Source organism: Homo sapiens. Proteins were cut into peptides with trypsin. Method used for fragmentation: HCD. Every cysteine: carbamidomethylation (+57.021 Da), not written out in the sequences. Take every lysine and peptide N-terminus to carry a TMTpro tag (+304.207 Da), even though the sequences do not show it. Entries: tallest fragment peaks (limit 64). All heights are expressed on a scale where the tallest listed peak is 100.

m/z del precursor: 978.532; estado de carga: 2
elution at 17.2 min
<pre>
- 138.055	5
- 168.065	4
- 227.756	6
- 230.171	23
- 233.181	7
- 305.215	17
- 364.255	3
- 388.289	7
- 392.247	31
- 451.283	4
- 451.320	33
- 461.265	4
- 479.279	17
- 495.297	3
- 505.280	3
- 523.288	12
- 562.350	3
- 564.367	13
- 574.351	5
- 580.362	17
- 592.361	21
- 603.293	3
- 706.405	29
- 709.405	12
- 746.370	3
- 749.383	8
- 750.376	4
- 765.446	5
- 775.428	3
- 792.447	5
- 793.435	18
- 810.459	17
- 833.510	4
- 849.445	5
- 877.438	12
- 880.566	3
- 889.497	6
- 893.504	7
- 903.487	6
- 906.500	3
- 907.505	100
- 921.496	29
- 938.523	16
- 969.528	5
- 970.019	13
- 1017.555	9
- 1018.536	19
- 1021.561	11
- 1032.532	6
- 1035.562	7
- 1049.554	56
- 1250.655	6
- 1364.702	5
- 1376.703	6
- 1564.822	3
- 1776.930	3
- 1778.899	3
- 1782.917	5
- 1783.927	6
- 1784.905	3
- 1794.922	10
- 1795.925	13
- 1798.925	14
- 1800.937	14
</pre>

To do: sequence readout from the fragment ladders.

Given a precursor m/z of 978.532 and a charge of 2+, the neutral mass equals 1955.049 Da.

Take water plus a proton (19.018) as the start and read the y series from the C-terminus:
y1 451.320: +432.302 = K(+304.21)
y2 580.362: +129.042 = E
y3 709.405: +129.043 = E
y4 810.459: +101.054 = T
y5 907.505: +97.046 = P
y6 1035.562: +128.057 = Q
y8 1250.655: +215.093 = a gap (could be N + T, or Q + S, in either order)
y9 1364.702: +114.047 = N
y11 1564.822: +200.120 = a gap (could be L/I + S, or T + V, in either order)
Last y ion to whole peptide (MH+): 391.23 = S with the terminal +304.21

In the b series, reading runs from the N-terminus and begins at a proton (1.007):
b1 392.247: +391.240 = S with the terminal +304.21
b2 479.279: +87.032 = S
b3 592.361: +113.082 = L/I
b4 706.405: +114.044 = N
b5 793.435: +87.030 = S
b6 921.496: +128.061 = Q
b7 1049.554: +128.058 = Q
b 1376.703: +327.149 = an unread stretch
From: last b ion; to: whole peptide (MH+ - H2O); difference: 561.34 = a gap (could be E + K(+304.21), in either order)

This spectrum was matched to SSLNSQQPTEEK, which has a computed mass of 1955.046 Da. The mass differences alone cannot distinguish L from I.

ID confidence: 0.99
Fragment matches:
- y1, 451.32
- y2, 580.36
- y3, 709.41
- y4, 810.46
- y5, 907.51
- y6, 1035.56
- y8, 1250.66
- y9, 1364.70
- y11, 1564.82
- b1, 392.25
- b2, 479.28
- b3, 592.36
- b4, 706.41
- b5, 793.44
- b6, 921.50
- b7, 1049.55
- b10, 1376.70
- y2-H2O, 562.35
- y4-H2O, 792.45
- y5-H2O, 889.50
- y6-H2O, 1017.56
- y6-NH3, 1018.54
- b2-H2O, 461.27
- b3-H2O, 574.35
- b5-H2O, 775.43
- b6-H2O, 903.49
- b7-NH3, 1032.53
- a1, 364.26
- a2, 451.28
- a3, 564.37
- a5, 765.45
- a6, 893.50
- a7, 1021.56
- precursor-H2O 2+, 969.53
- precursor-NH3 2+, 970.02
- tag ion, 305.22